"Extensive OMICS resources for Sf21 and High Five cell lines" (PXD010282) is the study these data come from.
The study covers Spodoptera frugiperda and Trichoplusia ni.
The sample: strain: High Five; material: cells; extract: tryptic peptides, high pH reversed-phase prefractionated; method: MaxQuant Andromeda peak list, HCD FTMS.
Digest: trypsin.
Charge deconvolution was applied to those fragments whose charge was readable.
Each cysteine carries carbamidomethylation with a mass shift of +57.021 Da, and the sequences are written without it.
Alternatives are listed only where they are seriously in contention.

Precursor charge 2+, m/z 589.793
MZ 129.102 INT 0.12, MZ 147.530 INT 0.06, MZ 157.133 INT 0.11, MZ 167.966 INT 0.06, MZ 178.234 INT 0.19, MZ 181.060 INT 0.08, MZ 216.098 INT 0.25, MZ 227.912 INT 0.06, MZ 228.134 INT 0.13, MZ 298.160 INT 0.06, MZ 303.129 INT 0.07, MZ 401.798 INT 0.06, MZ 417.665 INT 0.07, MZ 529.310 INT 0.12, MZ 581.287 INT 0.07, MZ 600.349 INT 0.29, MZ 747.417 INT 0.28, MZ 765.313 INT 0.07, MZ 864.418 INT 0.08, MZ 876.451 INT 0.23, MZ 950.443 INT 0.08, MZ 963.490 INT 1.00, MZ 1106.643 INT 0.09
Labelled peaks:
mz,ion
529.310,y5
600.349,y6 +A
747.417,y7 +F
876.451,y8 +E
963.490,y9 +S
216.098,b2 +SQ
303.129,b3 +S
581.287,p-NH3^2+
Best candidate: SQSEFASVAPR
Confidence: very high
Modifications: none | Theoretical neutral mass: 1177.5728 Da | Explained intensity: 64% | Bond coverage: 5 of 10 | From protein: Neuralized-like protein 4 isoform X1 (LOC113496207, A0A7E5VS25) | Location: 1055-1065 | Precursor neutral mass: 1177.571 Da | Stretches of unproven order: S1-Q2, S7-R11